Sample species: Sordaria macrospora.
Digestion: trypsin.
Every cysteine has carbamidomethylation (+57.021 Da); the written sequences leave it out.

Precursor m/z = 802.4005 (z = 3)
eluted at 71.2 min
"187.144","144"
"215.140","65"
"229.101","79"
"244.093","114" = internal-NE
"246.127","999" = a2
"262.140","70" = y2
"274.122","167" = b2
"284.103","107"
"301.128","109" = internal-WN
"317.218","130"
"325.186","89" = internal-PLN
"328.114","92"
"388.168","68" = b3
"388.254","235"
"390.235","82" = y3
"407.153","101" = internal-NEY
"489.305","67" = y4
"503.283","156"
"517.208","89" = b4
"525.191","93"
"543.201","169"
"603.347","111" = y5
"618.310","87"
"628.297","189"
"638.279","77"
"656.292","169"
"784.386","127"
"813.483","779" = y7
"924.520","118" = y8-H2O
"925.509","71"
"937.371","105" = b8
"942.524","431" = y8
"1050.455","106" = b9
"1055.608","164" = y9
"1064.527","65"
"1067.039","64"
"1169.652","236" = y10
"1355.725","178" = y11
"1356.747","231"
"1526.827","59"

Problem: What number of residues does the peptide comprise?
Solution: A total of 20 residues.

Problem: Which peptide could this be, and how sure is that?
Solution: CINEYAEGIWNIEPLNVKDK
Assignment confidence: 99%

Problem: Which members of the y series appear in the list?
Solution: y2, y3, y4, y5, y7, y8, y9, y10 and y11.

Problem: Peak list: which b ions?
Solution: b2, b3, b4, b8 and b9.

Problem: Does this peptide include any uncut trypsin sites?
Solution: Number missed: 1, directly after K18.